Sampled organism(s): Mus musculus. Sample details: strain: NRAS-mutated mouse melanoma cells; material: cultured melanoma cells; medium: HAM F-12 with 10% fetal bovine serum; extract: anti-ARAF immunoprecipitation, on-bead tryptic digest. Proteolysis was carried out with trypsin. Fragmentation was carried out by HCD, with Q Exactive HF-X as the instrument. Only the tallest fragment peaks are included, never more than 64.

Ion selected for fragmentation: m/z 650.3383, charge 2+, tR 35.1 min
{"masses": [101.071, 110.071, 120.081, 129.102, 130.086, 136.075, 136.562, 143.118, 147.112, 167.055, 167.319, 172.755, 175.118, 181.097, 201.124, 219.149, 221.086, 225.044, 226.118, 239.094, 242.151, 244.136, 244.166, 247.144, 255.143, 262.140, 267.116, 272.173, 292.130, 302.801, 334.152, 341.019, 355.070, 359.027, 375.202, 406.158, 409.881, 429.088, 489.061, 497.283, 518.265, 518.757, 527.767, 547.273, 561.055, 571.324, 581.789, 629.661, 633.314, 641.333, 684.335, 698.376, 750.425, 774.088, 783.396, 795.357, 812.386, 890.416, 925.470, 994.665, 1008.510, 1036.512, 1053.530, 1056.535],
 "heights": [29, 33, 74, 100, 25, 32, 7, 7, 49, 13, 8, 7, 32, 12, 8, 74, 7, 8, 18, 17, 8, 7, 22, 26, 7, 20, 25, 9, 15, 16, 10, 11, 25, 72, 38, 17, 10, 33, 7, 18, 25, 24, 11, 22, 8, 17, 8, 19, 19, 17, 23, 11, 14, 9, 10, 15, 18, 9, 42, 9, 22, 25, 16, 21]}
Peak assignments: y1 = 147.112, y2 = 262.140, y5 = 547.273, y6 = 684.335, y7 = 812.386, y9 = 1053.530, b2 = 247.144, b3 = 375.202, y1-H2O = 129.102, y1-NH3 = 130.086, y6-NH3(2+) = 334.152, y7-NH3 = 795.357, y9-NH3 = 1036.512, y9-H2O(2+) = 518.265, y9-NH3(2+) = 518.757, a2 = 219.149, precursor-H2O(2+) = 641.333, QL internal = 242.151, immonium Q = 101.071, immonium H = 110.071, immonium F = 120.081
Best match: FVQLQHGDIDK
Confidence: 99%
Calculated mass: 1298.6619 Da; Mass error: +0.1 ppm; Cleavages seen: 7 of 10; Protein match: Cytoplasmic polyadenylation element-binding protein 2 (Cpeb2, Q812E0); Protein positions: 435-445; Taxon: Mus musculus; Observed mass: 1298.662 Da